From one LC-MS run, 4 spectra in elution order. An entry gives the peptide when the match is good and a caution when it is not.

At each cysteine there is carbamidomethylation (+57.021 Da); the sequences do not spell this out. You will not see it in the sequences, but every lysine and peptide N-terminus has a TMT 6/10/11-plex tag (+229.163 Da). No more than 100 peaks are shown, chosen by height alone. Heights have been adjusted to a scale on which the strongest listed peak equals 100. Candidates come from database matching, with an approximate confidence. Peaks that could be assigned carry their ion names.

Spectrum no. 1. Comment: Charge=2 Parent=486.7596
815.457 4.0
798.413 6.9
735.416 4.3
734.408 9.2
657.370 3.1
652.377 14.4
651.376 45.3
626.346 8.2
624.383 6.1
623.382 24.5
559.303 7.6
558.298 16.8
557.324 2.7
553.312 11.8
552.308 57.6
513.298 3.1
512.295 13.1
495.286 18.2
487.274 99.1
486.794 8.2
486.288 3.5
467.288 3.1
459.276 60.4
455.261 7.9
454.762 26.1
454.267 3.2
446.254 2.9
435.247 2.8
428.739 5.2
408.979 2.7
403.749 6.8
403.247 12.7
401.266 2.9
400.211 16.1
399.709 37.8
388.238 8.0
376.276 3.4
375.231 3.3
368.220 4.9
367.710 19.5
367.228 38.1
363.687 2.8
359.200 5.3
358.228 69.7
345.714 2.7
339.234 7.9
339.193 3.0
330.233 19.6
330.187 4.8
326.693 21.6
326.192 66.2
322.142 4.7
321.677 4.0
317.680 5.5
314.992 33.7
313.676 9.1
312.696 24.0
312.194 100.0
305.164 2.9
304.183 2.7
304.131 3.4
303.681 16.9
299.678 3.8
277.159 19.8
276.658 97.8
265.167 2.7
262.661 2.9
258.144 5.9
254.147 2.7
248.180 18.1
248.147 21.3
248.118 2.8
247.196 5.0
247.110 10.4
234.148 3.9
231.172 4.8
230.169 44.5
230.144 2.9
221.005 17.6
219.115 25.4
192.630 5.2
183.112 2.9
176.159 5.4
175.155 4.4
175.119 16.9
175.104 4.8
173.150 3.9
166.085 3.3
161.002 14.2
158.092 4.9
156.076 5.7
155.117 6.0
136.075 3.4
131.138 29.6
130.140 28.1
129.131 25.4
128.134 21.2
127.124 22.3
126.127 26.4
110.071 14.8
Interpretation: none found

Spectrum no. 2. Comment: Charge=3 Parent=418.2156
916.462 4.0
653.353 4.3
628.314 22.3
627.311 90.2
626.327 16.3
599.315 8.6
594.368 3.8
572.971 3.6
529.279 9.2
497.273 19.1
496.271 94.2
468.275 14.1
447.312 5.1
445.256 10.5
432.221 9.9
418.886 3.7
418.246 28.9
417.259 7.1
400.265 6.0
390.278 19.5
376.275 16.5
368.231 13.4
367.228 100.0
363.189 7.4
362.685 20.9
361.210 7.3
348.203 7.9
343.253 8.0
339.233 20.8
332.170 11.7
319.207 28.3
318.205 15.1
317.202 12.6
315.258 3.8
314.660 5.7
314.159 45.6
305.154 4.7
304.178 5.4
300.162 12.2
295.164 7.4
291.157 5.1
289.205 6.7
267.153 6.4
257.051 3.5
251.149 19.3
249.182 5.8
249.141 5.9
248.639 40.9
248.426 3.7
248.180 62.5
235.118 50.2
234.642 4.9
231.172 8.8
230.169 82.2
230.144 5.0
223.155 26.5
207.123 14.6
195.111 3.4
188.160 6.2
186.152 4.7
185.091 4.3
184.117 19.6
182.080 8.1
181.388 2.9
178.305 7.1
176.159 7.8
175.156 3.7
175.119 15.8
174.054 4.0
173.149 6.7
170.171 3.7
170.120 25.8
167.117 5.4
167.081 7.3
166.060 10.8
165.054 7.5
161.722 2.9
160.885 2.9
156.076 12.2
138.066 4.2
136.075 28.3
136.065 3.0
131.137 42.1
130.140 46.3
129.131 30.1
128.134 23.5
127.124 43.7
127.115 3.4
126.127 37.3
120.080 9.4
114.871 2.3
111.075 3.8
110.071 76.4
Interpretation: unassigned

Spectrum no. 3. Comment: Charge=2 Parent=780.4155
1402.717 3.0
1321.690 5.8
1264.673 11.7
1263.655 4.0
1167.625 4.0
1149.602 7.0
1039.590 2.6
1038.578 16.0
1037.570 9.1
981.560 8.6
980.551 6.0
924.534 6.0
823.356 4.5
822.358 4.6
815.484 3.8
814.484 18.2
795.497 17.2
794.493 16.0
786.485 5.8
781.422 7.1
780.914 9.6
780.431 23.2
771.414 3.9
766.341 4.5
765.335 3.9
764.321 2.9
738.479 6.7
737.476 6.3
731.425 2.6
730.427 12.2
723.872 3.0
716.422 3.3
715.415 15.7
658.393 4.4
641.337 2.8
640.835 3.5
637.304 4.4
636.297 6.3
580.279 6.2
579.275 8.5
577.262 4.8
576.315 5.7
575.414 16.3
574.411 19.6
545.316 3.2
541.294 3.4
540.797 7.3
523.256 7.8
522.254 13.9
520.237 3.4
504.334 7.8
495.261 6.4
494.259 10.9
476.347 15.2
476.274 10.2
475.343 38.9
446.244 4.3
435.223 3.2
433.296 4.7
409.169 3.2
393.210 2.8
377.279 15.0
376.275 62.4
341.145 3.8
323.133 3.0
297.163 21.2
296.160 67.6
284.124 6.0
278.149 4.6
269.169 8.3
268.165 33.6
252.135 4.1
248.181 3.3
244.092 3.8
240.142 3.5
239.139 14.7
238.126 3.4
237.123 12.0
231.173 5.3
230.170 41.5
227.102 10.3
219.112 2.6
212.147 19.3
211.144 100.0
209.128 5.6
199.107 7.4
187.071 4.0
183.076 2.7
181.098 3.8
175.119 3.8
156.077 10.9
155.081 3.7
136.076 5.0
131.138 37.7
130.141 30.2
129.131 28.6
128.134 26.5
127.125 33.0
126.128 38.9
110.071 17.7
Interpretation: none found

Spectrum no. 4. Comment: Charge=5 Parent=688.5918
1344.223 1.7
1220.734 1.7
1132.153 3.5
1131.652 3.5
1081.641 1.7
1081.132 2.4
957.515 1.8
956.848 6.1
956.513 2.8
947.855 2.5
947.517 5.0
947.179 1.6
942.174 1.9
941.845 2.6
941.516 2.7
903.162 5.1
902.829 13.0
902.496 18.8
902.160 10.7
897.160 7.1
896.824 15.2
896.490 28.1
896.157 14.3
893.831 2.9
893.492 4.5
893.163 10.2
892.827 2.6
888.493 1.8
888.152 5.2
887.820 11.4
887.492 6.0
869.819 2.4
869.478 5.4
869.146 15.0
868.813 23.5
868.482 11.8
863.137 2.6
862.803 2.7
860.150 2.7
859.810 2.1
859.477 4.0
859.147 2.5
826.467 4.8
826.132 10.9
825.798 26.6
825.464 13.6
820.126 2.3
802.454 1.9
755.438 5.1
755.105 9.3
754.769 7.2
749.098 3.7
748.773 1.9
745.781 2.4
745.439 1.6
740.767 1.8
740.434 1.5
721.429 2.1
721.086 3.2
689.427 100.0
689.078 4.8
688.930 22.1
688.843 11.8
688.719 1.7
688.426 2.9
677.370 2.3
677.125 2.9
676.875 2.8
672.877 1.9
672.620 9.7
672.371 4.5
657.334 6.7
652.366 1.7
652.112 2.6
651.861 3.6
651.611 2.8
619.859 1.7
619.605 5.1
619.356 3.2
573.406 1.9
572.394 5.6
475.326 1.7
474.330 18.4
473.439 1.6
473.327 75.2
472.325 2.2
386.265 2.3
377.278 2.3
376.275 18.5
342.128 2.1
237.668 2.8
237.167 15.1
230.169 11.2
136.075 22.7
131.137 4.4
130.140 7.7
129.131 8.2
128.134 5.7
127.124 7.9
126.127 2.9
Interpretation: unidentified

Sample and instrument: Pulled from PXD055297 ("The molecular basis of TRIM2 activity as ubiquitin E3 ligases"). Species in the dataset: Homo sapiens and Mus musculus. The protease here was trypsin. The experiment used HCD for fragmentation.